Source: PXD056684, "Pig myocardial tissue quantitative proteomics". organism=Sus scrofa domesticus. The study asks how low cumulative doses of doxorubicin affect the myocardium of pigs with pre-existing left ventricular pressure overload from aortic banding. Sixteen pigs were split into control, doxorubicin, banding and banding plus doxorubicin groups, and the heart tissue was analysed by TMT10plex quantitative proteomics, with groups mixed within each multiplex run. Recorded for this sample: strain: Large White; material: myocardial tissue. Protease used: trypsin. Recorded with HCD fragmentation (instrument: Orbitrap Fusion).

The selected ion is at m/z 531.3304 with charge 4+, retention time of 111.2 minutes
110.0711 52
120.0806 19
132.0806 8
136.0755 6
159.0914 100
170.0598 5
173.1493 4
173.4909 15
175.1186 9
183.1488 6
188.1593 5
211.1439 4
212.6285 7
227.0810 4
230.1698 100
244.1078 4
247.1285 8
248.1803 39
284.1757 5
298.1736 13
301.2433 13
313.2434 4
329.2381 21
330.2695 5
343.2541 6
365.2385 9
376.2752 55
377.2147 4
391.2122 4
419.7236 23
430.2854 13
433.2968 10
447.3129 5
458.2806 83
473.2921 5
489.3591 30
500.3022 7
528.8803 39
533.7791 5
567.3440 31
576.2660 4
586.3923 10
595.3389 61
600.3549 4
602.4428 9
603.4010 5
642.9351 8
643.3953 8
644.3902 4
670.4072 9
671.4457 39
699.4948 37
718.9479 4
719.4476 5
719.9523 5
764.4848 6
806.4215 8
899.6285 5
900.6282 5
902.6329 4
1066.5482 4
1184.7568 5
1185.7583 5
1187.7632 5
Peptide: [TMT6plex]-VEHWGLDK[TMT6plex]PLLK[TMT6plex] (confidence 99%)
Modifications: a TMT 6/10/11-plex tag on the N-terminus, a TMT 6/10/11-plex tag on K8 and a TMT 6/10/11-plex tag on K12; Formula: C92[13C]12H167N20[15N]3O23; Calculated mass: 2121.2919 Da; Mass error: +0.3 ppm; Share of listed intensity explained: 75%; Bond coverage: 11 of 11; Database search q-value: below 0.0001; Neutral mass: 2121.292 Da
Assigned peaks:
cleaved tag 230.1698
imm. W 159.0914
b2 458.2806
b3 595.3389
y1 376.2752
imm. H 110.0711
y8^2+ 671.4457
y5^2+ 528.8803
y4 699.4948
a3 567.3440
y2 489.3591
b5^2+ 419.7236
b1 329.2381
a2 430.2854
a1 301.2433
b3^2+ 298.1736
y6^2+ 586.3923
y3 602.4428
y7^2+ 642.9351
internal GLDK[TMT6plex] 643.3953
y9^2+ 764.4848
internal PL-CO 183.1488
b7^2+ 533.7791
internal DK[TMT6plex] 473.2921
b4^2+ 391.2122
internal PL 211.1439
b7 1066.5482
internal WG 244.1078